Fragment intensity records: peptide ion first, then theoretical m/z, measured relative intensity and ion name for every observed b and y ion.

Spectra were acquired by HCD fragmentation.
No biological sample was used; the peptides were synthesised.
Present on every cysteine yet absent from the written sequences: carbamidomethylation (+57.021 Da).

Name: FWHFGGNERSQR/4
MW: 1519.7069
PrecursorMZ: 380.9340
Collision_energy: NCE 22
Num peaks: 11
236.111 2 b_3++
273.659 1 y_4++
350.841 7 y_9+++
395.202 1 y_6++
396.527 28 y_10+++
423.712 7 y_7++
452.223 31 y_8++
458.553 100 y_11+++
471.214 9 b_3
525.757 40 y_9++
594.287 7 y_10++

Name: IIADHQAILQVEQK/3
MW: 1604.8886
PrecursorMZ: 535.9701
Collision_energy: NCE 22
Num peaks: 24
147.113 1 y_1
227.175 15 b_2
275.171 2 y_2
316.174 1 y_5++
339.682 1 b_6++
372.716 4 y_6++
375.201 5 b_7++
404.214 2 y_3
431.743 5 b_8++
488.285 2 b_9++
503.282 6 y_4
552.314 3 b_10++
597.336 3 y_10++
601.848 1 b_11++
631.341 9 y_5
654.849 3 y_11++
690.367 100 y_12++
744.425 11 y_6
746.910 21 y_13++
749.394 8 b_7
857.509 2 y_7
862.478 7 b_8
928.546 2 y_8
975.562 1 b_9

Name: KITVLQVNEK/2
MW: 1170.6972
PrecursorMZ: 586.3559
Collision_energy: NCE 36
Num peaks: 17
147.113 19 y_1
242.186 21 b_2
276.155 14 y_2
342.226 2 b_6++
343.234 7 b_3
390.198 60 y_3
489.267 49 y_4
555.386 7 b_5
617.325 28 y_5
683.445 7 b_6
730.409 53 y_6
782.513 5 b_7
829.478 23 y_7
896.556 2 b_8
930.525 100 y_8
1025.599 5 b_9
1043.609 21 y_9

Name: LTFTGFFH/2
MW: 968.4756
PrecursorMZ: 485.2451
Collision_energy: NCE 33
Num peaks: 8
156.077 100 y_1
215.139 37 b_2
303.145 68 y_2
450.214 13 y_3
507.235 44 y_4
608.283 60 y_5
755.351 59 y_6
856.399 28 y_7

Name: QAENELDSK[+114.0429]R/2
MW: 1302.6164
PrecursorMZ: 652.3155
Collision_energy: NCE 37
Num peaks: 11
175.119 31 y_1
200.103 16 b_2
329.146 13 b_3
417.257 6 y_2
504.289 88 y_3
619.316 87 y_4
732.400 100 y_5
861.442 43 y_6
975.485 63 y_7
1104.528 58 y_8
1175.565 22 y_9

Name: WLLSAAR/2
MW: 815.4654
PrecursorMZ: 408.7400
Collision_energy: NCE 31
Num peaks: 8
175.119 16 y_1
246.156 2 y_2
300.171 13 b_2
317.193 5 y_3
404.225 35 y_4
500.287 4 b_4
517.309 100 y_5
630.393 45 y_6